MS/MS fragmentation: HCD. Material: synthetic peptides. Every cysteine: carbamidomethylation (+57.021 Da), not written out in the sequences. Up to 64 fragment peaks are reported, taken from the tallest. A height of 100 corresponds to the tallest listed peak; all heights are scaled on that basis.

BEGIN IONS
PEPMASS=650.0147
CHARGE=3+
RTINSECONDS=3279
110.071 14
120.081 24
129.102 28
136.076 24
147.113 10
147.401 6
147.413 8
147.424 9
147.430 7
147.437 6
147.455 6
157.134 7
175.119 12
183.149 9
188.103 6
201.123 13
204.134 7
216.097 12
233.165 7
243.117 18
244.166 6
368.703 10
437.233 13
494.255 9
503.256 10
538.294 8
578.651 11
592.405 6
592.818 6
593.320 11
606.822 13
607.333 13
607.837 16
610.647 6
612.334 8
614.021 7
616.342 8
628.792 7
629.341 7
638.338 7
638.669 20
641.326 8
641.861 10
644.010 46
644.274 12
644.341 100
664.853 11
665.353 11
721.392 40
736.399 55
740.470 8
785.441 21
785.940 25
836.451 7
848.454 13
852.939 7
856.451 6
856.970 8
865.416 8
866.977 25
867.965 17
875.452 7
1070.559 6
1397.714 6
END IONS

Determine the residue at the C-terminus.
Arginine (R).

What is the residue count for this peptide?
Peptide length = 16 residues.

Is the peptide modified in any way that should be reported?
No, there is none to report.

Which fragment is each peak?
y1 +R = 175.119 | y4 +SYI = 538.294 | y6 +PT = 736.399 | y6^2+ = 368.703 | y7^2+ +H = 437.233 | y8^2+ +N = 494.255 | y10^2+ +LI = 607.333 | y11^2+ +D = 664.853 | y12^2+ +L = 721.392 | y13^2+ +K = 785.441 | y14^2+ +Y = 866.977 | b2 +NT = 216.097 | b7 = 848.454 | b10^2+ +INH = 606.822 | a2 = 188.103 | prec-H2O^3+ = 644.010 | prec-NH3^3+ = 644.341 | Imm-H = 110.071 | Imm-Y = 136.076 | y10^2+ iso1 = 607.837 | y11^2+ iso1 = 665.353 | y13^2+ iso1 = 785.940

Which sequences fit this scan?
1. NTYKLDLINHPTSYIR	secure, 99%